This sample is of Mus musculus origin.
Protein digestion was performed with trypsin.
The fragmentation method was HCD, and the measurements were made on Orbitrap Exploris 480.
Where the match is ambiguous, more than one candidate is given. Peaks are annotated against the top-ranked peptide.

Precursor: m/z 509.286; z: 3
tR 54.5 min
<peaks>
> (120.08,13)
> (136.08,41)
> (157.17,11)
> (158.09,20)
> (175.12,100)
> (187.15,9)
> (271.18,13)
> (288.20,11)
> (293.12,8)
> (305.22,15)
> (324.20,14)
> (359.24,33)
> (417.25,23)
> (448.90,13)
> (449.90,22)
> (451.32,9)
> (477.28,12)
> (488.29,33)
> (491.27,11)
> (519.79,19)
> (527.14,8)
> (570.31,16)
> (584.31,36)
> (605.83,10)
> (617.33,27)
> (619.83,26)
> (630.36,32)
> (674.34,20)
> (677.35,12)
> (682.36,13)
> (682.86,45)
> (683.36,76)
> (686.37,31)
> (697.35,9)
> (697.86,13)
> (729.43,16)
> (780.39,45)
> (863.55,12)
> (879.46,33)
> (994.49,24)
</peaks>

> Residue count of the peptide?
10 residues in total.

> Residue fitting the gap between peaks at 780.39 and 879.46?
The residue mass of valine (V) is 99.07, which matches the gap of 99.07.

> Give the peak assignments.
136.08 imm(Y), 158.09 y1-17, 175.12 y1, 271.18 y2-17, 288.20 y2, 293.12 internal-YE, 305.22 whole tag, 324.20 b3^2+, 359.24 y3, 488.29 y4, 519.79 b6^2+, 584.31 b7^2+, 617.33 y5, 619.83 b8^2+, 630.36 b3-17, 729.43 b4-17, 780.39 y6, 879.46 y7, 994.49 y8

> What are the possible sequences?
#1 [TMTpro]-ARDVYEEAIR (near certain)